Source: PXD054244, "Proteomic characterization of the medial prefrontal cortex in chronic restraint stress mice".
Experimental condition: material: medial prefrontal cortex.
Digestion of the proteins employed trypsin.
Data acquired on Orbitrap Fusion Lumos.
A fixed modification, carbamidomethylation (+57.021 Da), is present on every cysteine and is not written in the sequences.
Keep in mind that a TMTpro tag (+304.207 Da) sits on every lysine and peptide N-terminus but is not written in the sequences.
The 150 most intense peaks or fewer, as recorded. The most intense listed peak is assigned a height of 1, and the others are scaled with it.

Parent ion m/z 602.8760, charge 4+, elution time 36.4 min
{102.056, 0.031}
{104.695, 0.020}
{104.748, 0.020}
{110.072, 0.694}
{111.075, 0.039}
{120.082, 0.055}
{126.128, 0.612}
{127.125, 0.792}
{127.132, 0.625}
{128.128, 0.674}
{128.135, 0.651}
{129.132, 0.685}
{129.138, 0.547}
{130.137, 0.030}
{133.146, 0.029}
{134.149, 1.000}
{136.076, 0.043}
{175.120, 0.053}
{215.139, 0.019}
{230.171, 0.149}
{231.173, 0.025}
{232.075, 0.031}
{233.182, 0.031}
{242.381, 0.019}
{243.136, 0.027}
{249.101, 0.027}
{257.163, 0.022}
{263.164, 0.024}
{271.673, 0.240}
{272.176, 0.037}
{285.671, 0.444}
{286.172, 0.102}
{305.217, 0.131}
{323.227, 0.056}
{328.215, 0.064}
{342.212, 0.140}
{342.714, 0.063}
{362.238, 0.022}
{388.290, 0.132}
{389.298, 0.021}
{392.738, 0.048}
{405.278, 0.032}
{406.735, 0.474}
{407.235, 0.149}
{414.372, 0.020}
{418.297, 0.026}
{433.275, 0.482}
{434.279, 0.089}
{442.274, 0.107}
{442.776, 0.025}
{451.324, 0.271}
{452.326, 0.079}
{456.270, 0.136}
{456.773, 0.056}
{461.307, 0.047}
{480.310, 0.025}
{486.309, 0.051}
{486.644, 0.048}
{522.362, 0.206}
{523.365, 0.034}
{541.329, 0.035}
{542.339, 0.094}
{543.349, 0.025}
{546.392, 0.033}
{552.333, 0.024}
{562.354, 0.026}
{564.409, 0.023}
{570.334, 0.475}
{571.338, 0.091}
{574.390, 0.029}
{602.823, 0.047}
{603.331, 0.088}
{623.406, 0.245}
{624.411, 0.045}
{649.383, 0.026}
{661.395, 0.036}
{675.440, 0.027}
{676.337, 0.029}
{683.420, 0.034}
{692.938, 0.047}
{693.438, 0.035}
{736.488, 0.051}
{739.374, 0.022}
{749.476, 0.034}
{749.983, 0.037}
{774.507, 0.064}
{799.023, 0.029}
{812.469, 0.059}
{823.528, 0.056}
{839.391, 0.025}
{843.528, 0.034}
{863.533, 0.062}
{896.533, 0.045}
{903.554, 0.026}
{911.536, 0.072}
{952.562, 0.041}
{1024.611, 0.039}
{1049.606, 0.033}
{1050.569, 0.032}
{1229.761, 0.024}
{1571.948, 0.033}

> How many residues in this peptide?
It contains 13 residues.

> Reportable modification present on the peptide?
The answer is no.

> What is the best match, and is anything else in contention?
- QHIEVLKESLTAK - almost certain

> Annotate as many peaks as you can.
102.06 E immonium, 110.07 H immonium, 111.08 H immonium+i, 126.13 reporter ion, 127.13 reporter ion, 127.13 reporter ion, 128.13 reporter ion, 128.14 reporter ion, 129.13 reporter ion, 129.14 reporter ion, 130.14 reporter ion, 133.15 reporter ion, 134.15 reporter ion, 215.14 internal-LT, 243.14 internal-IE, 285.67 b2²⁺, 286.17 b2²⁺+i, 305.22 intact tag, 342.21 b3²⁺, 342.71 b3²⁺+i, 405.28 a1, 406.74 b4²⁺, 407.24 b4²⁺+i, 433.28 b1, 434.28 b1+i, 451.32 y1, 452.33 y1+i, 456.27 b5²⁺, 456.77 b5²⁺+i, 486.31 b7³⁺, 486.64 b7³⁺+i, 522.36 y2, 523.37 y2+i, 542.34 a2, 546.39 internal-LK, 552.33 b2-H2O, 562.35 internal-KE, 570.33 b2, 571.34 b2+i, 623.41 y3, 624.41 y3+i, 649.38 internal-KES, 675.44 internal-LKE, 683.42 b3, 692.94 y7²⁺, 693.44 y7²⁺+i, 736.49 y4, 749.48 y8²⁺, 749.98 y8²⁺+i, 774.51 internal-EVLK, 799.02 y9²⁺, 812.47 b4, 823.53 y5, 863.53 y10²⁺, 911.54 b5, 952.56 y6, 1024.61 b6

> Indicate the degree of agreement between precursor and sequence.
By calculation the m/z is 602.8728, which means an error of +5.3 ppm.

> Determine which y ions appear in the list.
y1, y2, y3, y4, y5, y6, y7, y8, y9 and y10.

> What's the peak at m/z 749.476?
Assignment for m/z 749.476: y8²⁺, i.e. the last 8 residues (LKESLTAK), charge 2+.

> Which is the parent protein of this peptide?
ERC protein 2 (Erc2, Q6PH08), residues 469 to 481; it is shared, with other genes numbering 1.